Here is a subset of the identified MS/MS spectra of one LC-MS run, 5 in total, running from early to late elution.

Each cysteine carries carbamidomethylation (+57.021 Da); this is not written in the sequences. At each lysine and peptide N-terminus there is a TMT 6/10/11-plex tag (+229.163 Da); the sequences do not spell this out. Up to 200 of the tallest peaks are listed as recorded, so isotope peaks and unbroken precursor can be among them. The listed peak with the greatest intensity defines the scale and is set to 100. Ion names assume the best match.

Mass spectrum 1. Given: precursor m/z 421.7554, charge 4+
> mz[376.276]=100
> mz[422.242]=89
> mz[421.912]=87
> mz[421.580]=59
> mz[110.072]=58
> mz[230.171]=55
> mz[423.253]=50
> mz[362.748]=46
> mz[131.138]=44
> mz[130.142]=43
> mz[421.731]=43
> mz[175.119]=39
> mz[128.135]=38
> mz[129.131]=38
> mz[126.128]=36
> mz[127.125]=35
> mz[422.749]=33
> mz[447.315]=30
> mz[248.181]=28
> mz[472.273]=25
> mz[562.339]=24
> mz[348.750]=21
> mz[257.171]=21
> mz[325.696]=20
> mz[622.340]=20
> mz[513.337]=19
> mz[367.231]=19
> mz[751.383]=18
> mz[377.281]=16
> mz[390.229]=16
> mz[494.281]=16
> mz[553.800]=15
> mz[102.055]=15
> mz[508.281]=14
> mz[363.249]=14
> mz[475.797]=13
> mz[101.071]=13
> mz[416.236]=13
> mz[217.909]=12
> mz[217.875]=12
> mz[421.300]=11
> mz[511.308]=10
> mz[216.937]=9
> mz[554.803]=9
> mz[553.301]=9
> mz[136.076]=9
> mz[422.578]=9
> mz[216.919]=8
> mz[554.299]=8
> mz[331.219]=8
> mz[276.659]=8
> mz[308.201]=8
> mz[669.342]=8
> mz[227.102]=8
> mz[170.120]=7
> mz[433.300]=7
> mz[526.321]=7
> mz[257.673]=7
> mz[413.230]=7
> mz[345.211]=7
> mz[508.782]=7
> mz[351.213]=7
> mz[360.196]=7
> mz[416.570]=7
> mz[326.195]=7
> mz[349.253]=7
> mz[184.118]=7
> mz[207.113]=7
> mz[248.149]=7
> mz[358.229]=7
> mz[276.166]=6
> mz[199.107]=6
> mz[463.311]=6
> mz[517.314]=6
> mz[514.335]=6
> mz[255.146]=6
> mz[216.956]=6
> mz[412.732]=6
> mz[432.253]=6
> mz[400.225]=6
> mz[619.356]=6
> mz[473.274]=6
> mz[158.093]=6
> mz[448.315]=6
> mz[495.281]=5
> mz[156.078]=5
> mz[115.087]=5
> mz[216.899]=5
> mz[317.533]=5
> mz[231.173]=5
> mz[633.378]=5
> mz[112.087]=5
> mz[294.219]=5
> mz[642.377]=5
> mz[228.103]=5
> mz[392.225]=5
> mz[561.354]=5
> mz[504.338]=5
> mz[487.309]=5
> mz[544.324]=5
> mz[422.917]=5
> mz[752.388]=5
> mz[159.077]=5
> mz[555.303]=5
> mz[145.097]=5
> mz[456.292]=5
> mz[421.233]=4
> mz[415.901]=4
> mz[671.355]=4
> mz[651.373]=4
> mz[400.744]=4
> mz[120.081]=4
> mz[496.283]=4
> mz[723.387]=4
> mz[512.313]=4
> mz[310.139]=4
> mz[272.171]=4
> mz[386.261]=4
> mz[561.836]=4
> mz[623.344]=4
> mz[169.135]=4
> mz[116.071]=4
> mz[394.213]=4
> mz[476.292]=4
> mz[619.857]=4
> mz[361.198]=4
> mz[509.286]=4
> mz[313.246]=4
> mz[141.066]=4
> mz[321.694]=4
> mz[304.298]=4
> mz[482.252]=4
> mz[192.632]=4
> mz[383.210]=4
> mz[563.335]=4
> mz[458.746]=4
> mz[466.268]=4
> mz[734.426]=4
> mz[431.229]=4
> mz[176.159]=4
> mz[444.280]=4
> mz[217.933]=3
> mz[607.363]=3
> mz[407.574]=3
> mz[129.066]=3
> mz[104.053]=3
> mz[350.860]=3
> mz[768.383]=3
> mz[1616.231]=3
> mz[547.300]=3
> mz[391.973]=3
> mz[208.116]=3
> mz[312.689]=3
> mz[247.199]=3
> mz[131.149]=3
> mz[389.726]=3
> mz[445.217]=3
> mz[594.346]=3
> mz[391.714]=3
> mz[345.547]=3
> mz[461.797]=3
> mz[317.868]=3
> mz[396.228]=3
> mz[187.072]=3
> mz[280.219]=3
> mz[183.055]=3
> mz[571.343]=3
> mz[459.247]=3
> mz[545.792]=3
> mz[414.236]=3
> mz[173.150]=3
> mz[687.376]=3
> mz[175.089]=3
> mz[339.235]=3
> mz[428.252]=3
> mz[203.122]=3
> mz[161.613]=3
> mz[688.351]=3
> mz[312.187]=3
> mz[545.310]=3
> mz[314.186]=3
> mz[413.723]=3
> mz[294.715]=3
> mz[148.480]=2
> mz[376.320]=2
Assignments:
376.276  y1 +K
447.315  y2 +A
562.339  y3 +D
633.378  y4 +A
734.426  y5 +T
294.219  b1++ +K
362.748  b2++ +H
475.797  b4++ +PE
317.533  b4+++
526.321  b5++ +T
351.213  b5+++
561.836  b6++ +A
619.356  b7++ +D
413.230  b7+++
544.324  y3-H2O
545.310  y3-NH3
517.314  b5-H2O++
102.055  imm(E)
110.072  imm(H)
230.171  cleaved tag
126.128  reporter
127.125  reporter
128.135  reporter
129.131  reporter
130.142  reporter
131.138  reporter
131.149  reporter
231.173  cleaved tag isotope
317.868  b4+++ isotope
363.249  b2++ isotope
377.281  y1 isotope
448.315  y2 isotope
619.857  b7++ isotope
Top candidate: KHPETADAK (almost certain, 99%)

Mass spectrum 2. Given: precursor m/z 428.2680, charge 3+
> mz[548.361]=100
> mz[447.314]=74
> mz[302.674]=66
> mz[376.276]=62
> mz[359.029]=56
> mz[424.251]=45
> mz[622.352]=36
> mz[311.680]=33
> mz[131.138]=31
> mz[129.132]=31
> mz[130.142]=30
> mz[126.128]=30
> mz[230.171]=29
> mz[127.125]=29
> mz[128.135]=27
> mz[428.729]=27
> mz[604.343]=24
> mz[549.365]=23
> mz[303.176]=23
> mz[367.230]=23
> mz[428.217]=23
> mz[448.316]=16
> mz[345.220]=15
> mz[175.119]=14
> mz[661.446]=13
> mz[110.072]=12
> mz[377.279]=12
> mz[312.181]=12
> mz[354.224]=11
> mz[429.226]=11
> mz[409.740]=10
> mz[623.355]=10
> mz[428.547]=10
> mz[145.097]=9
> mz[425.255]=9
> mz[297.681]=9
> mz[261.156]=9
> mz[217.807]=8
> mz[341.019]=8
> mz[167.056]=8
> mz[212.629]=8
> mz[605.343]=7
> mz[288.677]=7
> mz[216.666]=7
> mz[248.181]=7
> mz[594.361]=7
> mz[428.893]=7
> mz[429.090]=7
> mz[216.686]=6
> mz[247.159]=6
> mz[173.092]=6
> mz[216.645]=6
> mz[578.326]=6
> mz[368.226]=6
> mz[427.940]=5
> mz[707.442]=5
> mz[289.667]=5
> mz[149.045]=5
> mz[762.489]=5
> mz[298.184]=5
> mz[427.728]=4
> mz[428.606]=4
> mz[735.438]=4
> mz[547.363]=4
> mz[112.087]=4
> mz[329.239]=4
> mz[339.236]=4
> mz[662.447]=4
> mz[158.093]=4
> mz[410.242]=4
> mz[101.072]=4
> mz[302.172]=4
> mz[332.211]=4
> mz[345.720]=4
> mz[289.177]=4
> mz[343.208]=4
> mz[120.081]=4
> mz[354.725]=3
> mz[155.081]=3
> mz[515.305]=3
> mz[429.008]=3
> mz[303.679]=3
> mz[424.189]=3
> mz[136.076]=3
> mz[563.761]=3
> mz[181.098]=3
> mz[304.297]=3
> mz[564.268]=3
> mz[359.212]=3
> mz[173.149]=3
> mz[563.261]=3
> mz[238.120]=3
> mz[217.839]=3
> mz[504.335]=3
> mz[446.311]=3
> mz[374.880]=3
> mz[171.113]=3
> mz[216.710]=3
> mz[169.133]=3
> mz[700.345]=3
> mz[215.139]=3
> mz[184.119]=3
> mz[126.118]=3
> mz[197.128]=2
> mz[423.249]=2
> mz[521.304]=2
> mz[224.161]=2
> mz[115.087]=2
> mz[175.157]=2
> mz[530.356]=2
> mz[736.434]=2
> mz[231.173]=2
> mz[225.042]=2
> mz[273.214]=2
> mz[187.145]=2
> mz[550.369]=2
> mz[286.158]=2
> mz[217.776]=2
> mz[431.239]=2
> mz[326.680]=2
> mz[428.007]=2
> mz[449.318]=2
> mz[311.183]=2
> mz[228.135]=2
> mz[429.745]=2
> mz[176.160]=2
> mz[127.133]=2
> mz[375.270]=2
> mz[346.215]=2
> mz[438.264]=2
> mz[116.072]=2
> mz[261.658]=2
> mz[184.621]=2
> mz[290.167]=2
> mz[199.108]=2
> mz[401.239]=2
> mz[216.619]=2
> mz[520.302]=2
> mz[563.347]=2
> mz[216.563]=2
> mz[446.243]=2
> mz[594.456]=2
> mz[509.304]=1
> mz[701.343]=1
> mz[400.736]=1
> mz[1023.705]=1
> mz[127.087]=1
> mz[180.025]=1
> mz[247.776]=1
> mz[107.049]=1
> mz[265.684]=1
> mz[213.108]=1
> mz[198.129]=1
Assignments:
376.276  y1 +K
447.314  y2 +A
224.161  y2++
548.361  y3 +T
661.446  y4 +I
762.489  y5 +T
367.230  b1 +H
184.119  b1++
424.251  b2 +G
212.629  b2++
521.304  b3 +P
261.156  b3++
622.352  b4 +T
311.680  b4++
735.438  b5 +I
530.356  y3-H2O
604.343  b4-H2O
302.674  b4-H2O++
409.740  b6-H2O++
339.236  a1
594.361  a4
707.442  a5
127.087  internal-GP-CO
145.097  internal-TA-CO
155.081  internal-GP
171.113  internal-PT-CO
173.092  internal-TA
181.098  internal-PT-H2O
187.145  internal-TI-CO
197.128  internal-TI-H2O
199.108  internal-PT
215.139  internal-TI
110.072  imm(H)
230.171  cleaved tag
126.118  reporter
126.128  reporter
127.125  reporter
127.133  reporter
128.135  reporter
129.132  reporter
130.142  reporter
131.138  reporter
231.173  cleaved tag isotope
261.658  b3++ isotope
303.176  b4-H2O++ isotope
303.679  b4-H2O++ 2nd isotope
312.181  b4++ isotope
377.279  y1 isotope
410.242  b6-H2O++ isotope
425.255  b2 isotope
448.316  y2 isotope
449.318  y2 2nd isotope
549.365  y3 isotope
550.369  y3 2nd isotope
605.343  b4-H2O isotope
623.355  b4 isotope
662.447  y4 isotope
Top candidate: HGPTITAK (almost certain, 99%)

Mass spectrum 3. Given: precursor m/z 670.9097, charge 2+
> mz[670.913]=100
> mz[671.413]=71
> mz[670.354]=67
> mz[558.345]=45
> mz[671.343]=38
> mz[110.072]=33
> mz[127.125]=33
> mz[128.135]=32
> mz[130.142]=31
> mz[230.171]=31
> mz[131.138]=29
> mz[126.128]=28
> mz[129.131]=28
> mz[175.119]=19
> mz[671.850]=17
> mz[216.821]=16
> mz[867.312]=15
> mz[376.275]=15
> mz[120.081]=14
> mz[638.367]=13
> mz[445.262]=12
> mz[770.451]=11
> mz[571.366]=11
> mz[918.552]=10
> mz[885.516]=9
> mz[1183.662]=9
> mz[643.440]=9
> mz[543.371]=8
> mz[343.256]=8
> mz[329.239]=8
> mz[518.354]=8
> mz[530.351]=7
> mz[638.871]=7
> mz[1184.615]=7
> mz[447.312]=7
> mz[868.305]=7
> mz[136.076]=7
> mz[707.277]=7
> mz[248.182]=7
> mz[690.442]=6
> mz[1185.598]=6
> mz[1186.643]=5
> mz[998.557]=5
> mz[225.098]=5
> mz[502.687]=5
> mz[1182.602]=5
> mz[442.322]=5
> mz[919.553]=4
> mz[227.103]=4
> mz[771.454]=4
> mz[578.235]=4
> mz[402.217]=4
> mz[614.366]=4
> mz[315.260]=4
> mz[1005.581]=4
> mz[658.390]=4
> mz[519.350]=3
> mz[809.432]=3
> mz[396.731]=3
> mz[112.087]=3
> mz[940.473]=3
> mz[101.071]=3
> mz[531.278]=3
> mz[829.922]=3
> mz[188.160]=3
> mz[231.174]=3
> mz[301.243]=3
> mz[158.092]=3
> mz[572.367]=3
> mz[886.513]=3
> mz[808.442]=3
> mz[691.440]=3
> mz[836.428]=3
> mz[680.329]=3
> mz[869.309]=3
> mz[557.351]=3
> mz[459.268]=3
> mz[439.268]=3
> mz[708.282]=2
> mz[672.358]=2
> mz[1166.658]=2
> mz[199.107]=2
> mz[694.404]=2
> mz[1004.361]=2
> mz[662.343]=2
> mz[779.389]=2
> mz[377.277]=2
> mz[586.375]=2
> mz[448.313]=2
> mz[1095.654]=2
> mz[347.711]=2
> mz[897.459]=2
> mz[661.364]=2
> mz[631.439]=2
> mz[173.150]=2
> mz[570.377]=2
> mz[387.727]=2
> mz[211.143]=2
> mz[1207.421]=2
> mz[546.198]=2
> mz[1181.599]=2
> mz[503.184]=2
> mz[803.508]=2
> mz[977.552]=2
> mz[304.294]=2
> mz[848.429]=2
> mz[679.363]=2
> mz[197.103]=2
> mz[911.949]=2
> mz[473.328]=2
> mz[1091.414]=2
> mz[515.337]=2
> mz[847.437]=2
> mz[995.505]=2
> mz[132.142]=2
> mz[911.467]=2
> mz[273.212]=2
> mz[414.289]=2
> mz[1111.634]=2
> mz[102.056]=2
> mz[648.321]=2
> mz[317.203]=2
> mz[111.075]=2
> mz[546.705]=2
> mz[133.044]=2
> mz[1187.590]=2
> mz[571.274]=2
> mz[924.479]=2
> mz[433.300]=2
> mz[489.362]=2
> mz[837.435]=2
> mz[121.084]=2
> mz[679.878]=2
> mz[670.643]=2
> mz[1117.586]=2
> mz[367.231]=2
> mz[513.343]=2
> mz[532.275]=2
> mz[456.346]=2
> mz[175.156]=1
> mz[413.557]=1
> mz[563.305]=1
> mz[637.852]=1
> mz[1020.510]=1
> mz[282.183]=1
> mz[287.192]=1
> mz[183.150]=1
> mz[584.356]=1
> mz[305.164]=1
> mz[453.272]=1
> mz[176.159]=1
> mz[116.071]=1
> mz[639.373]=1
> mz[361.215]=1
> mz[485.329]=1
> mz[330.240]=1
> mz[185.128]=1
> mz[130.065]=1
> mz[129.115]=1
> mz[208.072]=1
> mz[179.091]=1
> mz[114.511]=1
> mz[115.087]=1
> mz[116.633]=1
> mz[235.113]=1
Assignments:
175.119  y1 +R
584.356  y5
770.451  y7 +SV
998.557  y9 +LD
343.256  b1 +L
456.346  b2 +L
571.366  b3 +D
658.390  b4 +S
885.516  b6 +VQ
1095.654  b8 +PI
158.092  y1-NH3
439.268  y4-NH3
315.260  a1
543.371  a3
101.071  imm(Q)
112.087  imm(R-NH3)
129.115  imm(R)
230.171  cleaved tag
126.128  reporter
127.125  reporter
128.135  reporter
129.131  reporter
130.142  reporter
131.138  reporter
132.142  reporter isotope
231.174  cleaved tag isotope
572.367  b3 isotope
771.454  y7 isotope
886.513  b6 isotope
Top candidate: LLDSVQPIAR (almost certain, 98%)

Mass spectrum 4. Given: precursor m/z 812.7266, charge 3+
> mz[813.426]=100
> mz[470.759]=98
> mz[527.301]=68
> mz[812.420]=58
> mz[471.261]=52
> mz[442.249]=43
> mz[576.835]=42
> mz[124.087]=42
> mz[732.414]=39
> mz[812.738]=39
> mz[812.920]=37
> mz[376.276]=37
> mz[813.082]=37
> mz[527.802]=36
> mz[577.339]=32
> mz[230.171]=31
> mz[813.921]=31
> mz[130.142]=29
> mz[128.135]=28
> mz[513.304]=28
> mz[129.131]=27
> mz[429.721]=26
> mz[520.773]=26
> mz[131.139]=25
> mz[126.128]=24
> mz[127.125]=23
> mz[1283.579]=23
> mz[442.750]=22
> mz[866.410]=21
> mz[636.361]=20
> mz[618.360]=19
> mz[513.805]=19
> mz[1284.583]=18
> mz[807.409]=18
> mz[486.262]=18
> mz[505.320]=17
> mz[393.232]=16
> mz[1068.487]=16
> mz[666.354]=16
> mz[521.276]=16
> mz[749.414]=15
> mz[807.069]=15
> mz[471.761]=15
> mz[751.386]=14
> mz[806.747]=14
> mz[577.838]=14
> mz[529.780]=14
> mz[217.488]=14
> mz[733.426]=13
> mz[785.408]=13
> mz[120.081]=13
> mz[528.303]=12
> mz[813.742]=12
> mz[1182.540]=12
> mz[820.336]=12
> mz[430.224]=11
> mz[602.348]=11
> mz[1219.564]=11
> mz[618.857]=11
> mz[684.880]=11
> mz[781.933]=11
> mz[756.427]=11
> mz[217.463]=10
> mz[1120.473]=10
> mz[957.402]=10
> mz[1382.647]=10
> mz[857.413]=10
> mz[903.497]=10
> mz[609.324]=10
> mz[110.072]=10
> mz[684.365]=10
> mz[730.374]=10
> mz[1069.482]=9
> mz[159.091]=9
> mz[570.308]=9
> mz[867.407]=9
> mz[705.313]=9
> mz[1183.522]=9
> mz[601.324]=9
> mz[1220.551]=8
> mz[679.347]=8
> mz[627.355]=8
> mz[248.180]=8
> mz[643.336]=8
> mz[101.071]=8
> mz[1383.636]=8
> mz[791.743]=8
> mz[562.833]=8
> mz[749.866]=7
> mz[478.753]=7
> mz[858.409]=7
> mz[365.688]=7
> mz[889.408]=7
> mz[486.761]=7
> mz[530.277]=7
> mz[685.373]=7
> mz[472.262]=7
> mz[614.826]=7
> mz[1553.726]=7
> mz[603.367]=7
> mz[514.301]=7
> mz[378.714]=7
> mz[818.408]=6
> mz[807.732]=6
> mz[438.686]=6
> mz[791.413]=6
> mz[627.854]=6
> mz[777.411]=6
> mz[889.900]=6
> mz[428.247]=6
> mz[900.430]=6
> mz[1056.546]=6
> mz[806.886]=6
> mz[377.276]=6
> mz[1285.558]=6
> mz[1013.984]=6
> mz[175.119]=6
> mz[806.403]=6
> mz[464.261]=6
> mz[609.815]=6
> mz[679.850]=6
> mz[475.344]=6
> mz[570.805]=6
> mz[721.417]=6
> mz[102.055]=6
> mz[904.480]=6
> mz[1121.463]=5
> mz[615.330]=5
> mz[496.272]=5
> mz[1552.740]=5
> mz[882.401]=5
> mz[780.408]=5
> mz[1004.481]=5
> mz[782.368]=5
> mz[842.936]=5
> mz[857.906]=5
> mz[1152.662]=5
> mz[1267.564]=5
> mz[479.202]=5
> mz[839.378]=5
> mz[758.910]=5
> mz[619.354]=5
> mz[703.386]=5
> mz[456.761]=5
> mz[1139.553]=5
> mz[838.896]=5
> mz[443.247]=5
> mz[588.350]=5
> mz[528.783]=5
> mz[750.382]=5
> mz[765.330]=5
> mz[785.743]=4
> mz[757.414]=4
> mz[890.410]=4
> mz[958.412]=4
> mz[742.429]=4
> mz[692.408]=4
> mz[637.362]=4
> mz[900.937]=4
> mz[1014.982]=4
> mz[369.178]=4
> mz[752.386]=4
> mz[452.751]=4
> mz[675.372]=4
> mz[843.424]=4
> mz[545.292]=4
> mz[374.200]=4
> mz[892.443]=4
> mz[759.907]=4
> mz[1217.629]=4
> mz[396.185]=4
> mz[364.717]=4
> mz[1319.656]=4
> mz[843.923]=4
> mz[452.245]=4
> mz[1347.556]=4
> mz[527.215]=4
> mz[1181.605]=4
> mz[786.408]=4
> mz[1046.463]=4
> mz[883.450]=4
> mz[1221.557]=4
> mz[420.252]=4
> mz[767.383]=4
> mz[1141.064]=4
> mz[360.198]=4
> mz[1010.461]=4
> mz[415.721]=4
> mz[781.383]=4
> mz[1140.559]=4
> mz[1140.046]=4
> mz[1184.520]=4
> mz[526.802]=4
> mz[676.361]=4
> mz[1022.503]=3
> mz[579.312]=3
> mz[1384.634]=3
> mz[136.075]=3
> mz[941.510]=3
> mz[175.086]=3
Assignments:
175.119  y1 +R
360.198  y3 +GQ
705.313  y6 +SEE
820.336  y7 +D
957.402  y8 +H
479.202  y8++
1120.473  y9 +Y
496.272  b2 +EH
643.336  b3 +F
756.427  b4 +I
378.714  b4++
903.497  b5 +F
452.245  b5++
545.292  b6++ +W
1217.629  b7 +Q
609.324  b7++
866.410  b11++
857.413  b11-H2O++
101.071  imm(Q)
102.055  imm(E)
110.072  imm(H)
120.081  imm(F)
136.075  imm(Y)
159.091  imm(W)
230.171  cleaved tag
126.128  reporter
127.125  reporter
128.135  reporter
129.131  reporter
130.142  reporter
131.139  reporter
452.751  b5++ isotope
958.412  y8 isotope
Top candidate: EHFIFWQVYHDSEEGQR (highly likely, 90%)
Another precursor seems to contribute: YPIEHGIITNWDDM[Oxidation]EK, 3+, precursor 812.42. Ions: y1 376.276, y2 505.320, b3 603.367, b4 732.414, y4 767.383, y5 882.401, y6 1068.487, b8 1152.662, y8 1283.579

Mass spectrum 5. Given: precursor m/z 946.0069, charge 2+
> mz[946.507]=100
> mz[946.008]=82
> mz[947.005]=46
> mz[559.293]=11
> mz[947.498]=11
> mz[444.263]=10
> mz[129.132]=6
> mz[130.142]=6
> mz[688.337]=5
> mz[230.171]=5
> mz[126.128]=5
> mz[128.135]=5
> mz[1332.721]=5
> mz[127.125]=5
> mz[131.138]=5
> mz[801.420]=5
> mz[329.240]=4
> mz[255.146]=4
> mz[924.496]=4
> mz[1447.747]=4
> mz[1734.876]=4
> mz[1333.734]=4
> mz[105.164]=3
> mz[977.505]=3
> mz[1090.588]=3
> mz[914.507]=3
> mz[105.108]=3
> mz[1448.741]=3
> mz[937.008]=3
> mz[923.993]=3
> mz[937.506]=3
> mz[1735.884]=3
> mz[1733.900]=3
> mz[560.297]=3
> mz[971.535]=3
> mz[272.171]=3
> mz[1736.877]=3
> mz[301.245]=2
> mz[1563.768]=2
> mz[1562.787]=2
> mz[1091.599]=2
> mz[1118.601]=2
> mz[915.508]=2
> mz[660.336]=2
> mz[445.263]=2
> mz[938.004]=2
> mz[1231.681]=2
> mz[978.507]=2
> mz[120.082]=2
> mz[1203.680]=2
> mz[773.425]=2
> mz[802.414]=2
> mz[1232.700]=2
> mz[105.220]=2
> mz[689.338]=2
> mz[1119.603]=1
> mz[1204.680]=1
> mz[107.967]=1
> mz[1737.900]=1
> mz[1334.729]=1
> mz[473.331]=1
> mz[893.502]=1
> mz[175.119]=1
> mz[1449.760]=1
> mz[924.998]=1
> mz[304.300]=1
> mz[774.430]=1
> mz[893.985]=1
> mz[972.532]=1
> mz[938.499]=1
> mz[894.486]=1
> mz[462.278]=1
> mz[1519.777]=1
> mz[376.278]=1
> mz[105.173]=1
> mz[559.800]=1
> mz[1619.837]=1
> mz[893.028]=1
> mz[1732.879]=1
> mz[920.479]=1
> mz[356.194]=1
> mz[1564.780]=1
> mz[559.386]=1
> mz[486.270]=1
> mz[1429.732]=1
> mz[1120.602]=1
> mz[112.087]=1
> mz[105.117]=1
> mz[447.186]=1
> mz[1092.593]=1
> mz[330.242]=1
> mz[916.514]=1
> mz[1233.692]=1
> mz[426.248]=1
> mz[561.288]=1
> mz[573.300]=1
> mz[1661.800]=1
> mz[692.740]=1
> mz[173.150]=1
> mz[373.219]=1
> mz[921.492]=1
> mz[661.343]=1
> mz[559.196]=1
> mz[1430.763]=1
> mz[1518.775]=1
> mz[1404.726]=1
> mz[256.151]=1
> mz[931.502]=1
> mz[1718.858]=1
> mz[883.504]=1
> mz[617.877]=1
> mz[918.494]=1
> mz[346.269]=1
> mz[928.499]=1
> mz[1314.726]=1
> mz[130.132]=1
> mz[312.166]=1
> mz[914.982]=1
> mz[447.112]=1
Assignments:
175.119  y1 +R
272.171  y2 +P
373.219  y3 +T
573.300  y5 +EA
660.336  y6 +S
773.425  y7 +I
920.479  y8 +F
977.505  y9 +G
1090.588  y10 +L
1203.680  y11 +I
1332.721  y12 +E
1562.787  y14 +DD
329.240  b1 +V
444.263  b2 +D
559.293  b3 +D
688.337  b4 +E
801.420  b5 +I
914.507  b6 +L
971.535  b7 +G
1118.601  b8 +F
1231.681  b9 +I
1447.747  b11 +SE
1518.775  b12 +A
1619.837  b13 +T
255.146  y2-NH3
356.194  y3-NH3
1314.726  y12-H2O
426.248  b2-H2O
1429.732  b11-H2O
301.245  a1
937.008  p-H2O++
946.008  p++
112.087  imm(R-NH3)
120.082  imm(F)
230.171  cleaved tag
126.128  reporter
127.125  reporter
128.135  reporter
129.132  reporter
130.132  reporter
130.142  reporter
131.138  reporter
256.151  y2-NH3 isotope
330.242  b1 isotope
445.263  b2 isotope
560.297  b3 isotope
661.343  y6 isotope
689.338  b4 isotope
774.430  y7 isotope
915.508  b6 isotope
916.514  b6 2nd isotope
937.506  p-H2O++ isotope
938.004  p-H2O++ 2nd isotope
938.499  p-H2O++ 3rd isotope
946.507  p++ isotope
947.005  p++ 2nd isotope
972.532  b7 isotope
978.507  y9 isotope
1091.599  y10 isotope
1092.593  y10 2nd isotope
1119.603  b8 isotope
1120.602  b8 2nd isotope
1204.680  y11 isotope
1333.734  y12 isotope
1334.729  y12 2nd isotope
1448.741  b11 isotope
Top candidate: VDDEILGFISEATPR (almost certain, 99%)

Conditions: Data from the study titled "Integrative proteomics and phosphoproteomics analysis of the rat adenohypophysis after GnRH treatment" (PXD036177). The sample analysed here came from Rattus norvegicus. Conditions of this sample: material: adenohypophysis; multiplexed conditions: negative control and GnRH (gonadorelin) treated. The digesting enzyme was trypsin. How were the spectra acquired? On Q Exactive HF, using HCD.